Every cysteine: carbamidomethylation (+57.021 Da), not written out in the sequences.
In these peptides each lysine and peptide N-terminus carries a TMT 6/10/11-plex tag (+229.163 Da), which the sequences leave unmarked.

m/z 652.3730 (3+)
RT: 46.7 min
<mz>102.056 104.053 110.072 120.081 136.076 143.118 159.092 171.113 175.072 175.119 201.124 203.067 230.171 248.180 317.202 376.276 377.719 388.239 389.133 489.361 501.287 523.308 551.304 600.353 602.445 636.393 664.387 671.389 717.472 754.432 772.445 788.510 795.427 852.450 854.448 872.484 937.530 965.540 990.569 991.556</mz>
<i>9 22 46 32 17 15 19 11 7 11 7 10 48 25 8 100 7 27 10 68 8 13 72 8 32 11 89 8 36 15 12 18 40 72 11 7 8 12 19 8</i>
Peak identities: 376.276 = y1 +K, 489.361 = y2 +L, 602.445 = y3 +L, 717.472 = y4 +D, 788.510 = y5 +A, 990.569 = y7 +N[Deamidated]S, 317.202 = b1 +S, 388.239 = b2 +A, 551.304 = b3 +Y, 664.387 = b4 +L, 795.427 = b5 +M, 852.450 = b6 +G, 965.540 = b7 +L, 523.308 = a3, 636.393 = a4, 143.118 = int. GL-CO, 171.113 = int. GL, 175.072 = int. N[Deamidated]S-CO, 203.067 = int. N[Deamidated]S, 389.133 = int. N[Deamidated]SAD, 104.053 = imm. M, 136.076 = imm. Y, 230.171 = intact tag
ID: SAYLMGLN[Deamidated]SADLLK, probability 0.80 / SAYLMGLNSADLLK selected as M+1, probability 0.15

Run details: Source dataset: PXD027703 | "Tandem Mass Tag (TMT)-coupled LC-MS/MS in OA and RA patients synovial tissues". The sample was prepared from Homo sapiens. Recorded for this sample: run type: fraction series; material: synovial tissue; mixed groups: rheumatoid arthritis pools and osteoarthritis pools; extract: high pH reversed-phase peptide fraction. Digestion: trypsin. The spectra come from Q Exactive, and fragmentation was by HCD.